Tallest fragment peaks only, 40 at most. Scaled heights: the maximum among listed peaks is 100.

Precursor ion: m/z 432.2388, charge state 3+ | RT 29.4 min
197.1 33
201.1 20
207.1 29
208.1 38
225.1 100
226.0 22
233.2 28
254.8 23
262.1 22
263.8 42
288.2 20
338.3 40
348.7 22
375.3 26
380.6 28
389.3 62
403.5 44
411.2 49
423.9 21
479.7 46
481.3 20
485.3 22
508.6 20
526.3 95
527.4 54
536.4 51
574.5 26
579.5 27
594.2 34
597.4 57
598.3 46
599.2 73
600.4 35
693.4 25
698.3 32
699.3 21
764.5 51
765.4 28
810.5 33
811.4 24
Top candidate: SHLFNVAHTLR, probability 99%
PTMs: none
Molecular formula: C58H91N19O15
Mass error: +0.3 ppm
Matched intensity: 55%
Bond coverage: 9 of 10
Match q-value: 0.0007
Source protein: Multifunctional protein CAD (Cad, B2RQC6)
Species: Mus musculus
Precursor neutral mass: 1293.695 Da
Matched peaks:
| m/z | ion |
|---|---|
| 197.1 | a2 |
| 207.1 | b2-18 |
| 225.1 | b2 |
| 233.2 | y6^3 |
| 263.8 | y4^2 |
| 288.2 | y2 |
| 338.3 | b3 |
| 348.7 | y6^2 |
| 389.3 | y3 |
| 403.5 | y10^3 |
| 479.7 | y8^2 |
| 485.3 | b4 |
| 526.3 | y4 |
| 597.4 | y5 |
| 599.2 | b5 |
| 600.4 | b5 iso1 |
| 698.3 | b6 |
| 810.5 | y7 |

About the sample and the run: The sample under study is from Mus musculus. Conditions of this sample: material: oncogene-expressing (E1A, HRas G12V) mouse embryonic fibroblasts; genotype: control shRNA (Renilla); medium: DMEM with 10% FBS. The enzyme used for digestion was trypsin. MS2 spectra: HCD, acquired on Orbitrap Eclipse. Fragment masses are of low resolution, good to about 0.5 m/z.